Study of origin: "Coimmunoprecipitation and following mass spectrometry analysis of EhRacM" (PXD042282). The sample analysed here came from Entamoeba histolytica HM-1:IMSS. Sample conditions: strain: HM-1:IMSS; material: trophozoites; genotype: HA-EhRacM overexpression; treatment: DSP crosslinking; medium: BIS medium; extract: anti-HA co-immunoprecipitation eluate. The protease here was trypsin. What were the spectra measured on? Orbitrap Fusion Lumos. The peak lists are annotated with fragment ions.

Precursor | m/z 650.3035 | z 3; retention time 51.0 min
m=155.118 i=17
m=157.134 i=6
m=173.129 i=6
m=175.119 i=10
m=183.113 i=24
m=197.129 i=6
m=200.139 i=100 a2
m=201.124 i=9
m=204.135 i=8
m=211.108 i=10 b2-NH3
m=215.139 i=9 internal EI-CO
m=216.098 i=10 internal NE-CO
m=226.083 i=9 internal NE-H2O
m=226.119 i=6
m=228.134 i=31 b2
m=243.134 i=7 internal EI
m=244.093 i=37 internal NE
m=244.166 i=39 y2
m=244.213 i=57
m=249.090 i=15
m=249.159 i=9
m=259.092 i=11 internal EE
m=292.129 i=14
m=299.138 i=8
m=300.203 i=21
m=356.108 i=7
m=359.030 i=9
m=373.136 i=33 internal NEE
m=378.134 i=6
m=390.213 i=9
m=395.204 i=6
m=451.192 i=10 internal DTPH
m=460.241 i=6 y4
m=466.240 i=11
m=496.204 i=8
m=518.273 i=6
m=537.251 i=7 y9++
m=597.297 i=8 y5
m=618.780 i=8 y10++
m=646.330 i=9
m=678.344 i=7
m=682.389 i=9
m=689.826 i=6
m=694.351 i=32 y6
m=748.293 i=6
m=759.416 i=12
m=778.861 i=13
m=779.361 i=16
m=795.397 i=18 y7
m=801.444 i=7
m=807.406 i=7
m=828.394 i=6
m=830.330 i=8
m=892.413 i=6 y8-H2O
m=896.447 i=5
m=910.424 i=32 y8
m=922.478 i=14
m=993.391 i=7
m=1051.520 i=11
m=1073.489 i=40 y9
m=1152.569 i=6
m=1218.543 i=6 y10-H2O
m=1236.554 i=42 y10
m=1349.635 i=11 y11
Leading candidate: NLNEEIYYDTPHSEPK
Estimated probability: 99%
PTMs: none; Chemical formula: C86H125N21O31; Precursor mass error: +1.9 ppm; Explained intensity: 55%; Bonds covered: 10 of 15; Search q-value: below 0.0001; Species: Entamoeba histolytica; Observed mass: 1947.889 Da